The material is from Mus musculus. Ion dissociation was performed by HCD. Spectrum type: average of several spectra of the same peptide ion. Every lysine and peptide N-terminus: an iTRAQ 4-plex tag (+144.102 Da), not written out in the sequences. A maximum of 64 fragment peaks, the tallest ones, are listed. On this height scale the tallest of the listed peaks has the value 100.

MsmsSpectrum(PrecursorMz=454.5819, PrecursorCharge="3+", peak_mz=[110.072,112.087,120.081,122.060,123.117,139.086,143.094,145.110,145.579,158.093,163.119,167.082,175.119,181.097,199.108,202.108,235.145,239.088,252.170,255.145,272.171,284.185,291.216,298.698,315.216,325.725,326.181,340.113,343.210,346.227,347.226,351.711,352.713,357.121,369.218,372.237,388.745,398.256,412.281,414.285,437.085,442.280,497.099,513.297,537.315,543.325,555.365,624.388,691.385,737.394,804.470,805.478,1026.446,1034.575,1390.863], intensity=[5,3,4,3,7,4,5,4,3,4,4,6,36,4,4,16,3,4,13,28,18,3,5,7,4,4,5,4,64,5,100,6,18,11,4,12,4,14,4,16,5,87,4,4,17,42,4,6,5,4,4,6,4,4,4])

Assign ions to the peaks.
| m/z | ion |
|---|---|
| 442.280 | b3 |
| 343.210 | b2 |
| 543.325 | y5 |
| 175.119 | y1 |
| 255.145 | y2-NH3 |
| 272.171 | y2 |
| 414.285 | a3 |
| 624.388 | b5-H3PO4 |
| 326.181 | y3-NH3 |
| 315.216 | a2 |
| 158.093 | y1-NH3 |
| 555.365 | b4 |
| 181.097 | int PT-H2O |
| 369.218 | int PTVA |
| 145.110 | tag ion |
| 199.108 | int PT |
| 112.087 | immonium R-NH3 |

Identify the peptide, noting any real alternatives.
PTVIS[+79.9663]PTVAPR
Posterior probability: 0.99